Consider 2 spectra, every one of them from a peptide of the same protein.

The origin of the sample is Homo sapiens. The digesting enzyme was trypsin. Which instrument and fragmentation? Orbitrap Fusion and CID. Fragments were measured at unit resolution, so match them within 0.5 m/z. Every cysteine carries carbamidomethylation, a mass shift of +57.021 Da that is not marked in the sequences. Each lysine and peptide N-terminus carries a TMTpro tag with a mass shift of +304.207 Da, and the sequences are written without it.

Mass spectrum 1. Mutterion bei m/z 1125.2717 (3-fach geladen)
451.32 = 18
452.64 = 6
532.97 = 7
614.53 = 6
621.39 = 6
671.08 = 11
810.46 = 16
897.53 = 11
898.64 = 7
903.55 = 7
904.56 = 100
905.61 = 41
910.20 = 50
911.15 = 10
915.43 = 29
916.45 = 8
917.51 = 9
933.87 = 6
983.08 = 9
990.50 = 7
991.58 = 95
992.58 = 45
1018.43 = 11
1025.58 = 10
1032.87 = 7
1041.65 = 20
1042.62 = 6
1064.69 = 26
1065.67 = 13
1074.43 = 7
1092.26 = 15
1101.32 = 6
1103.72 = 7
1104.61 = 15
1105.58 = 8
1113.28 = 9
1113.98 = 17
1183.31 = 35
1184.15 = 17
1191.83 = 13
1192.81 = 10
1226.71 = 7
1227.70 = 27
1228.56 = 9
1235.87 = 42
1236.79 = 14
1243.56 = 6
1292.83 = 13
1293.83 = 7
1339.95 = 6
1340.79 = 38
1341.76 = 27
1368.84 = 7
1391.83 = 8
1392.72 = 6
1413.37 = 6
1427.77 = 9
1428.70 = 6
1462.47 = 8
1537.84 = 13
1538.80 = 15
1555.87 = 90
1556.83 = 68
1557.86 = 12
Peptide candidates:
1. NEQQLFYISQPGSSVVTSLSPGEAVK 0.99
Identified fragments: 451.32 -> y1, 621.39 -> y3, 671.08 -> b8²⁺, 904.56 -> y6, 905.61 -> y6 isotope, 910.20 -> y16²⁺, 917.51 -> b5, 983.08 -> b15-H2O²⁺, 991.58 -> y7, 992.58 -> y7 isotope, 1032.87 -> b16-H2O²⁺, 1041.65 -> b16²⁺, 1064.69 -> b6, 1065.67 -> b6 isotope, 1074.43 -> y19²⁺, 1092.26 -> b17²⁺, 1104.61 -> y8, 1105.58 -> y8 isotope, 1183.31 -> b19-H2O²⁺, 1191.83 -> y9, 1192.81 -> y9 isotope, 1226.71 -> b20-H2O²⁺, 1227.70 -> b7, 1228.56 -> b7 isotope, 1235.87 -> b20²⁺, 1292.83 -> y10, 1293.83 -> y10 isotope, 1340.79 -> b8, 1341.76 -> b8 isotope, 1391.83 -> y11, 1392.72 -> y11 isotope, 1427.77 -> b9, 1428.70 -> b9 isotope, 1462.47 -> b25²⁺, 1537.84 -> b10-H2O, 1538.80 -> b10-NH3, 1555.87 -> b10, 1556.83 -> b10 isotope

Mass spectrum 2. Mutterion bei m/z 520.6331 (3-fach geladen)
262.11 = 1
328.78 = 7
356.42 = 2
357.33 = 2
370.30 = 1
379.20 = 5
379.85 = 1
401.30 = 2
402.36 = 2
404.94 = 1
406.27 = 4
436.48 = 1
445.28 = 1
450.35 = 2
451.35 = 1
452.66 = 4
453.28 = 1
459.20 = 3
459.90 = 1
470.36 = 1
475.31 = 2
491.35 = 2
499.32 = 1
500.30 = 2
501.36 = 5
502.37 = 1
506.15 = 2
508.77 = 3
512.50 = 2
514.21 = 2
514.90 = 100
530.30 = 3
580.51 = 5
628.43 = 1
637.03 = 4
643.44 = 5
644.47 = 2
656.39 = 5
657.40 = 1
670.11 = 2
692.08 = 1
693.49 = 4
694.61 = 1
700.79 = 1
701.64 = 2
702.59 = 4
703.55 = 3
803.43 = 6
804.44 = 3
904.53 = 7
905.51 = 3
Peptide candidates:
1. TLHTCLELLR 0.99
Identified fragments: 328.78 -> b3²⁺, 379.20 -> b4²⁺, 401.30 -> y3, 406.27 -> b1, 452.66 -> y7²⁺, 459.20 -> b5²⁺, 501.36 -> b2-H2O, 502.37 -> b2-H2O isotope, 514.90 -> prec-H2O³⁺, 530.30 -> y4, 580.51 -> b7²⁺, 637.03 -> b8²⁺, 643.44 -> y5, 644.47 -> y5 isotope, 656.39 -> b3, 657.40 -> b3 isotope, 693.49 -> b9²⁺, 803.43 -> y6, 804.44 -> y6 isotope, 904.53 -> y7, 905.51 -> y7 isotope

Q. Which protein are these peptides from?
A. Double-strand break repair protein MRE11 (MRE11, P49959).

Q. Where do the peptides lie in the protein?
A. TLHTCLELLR (71-80), NEQQLFYISQPGSSVVTSLSPGEAVK (256-281).

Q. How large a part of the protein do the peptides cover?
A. 36 of 708 residues (5%).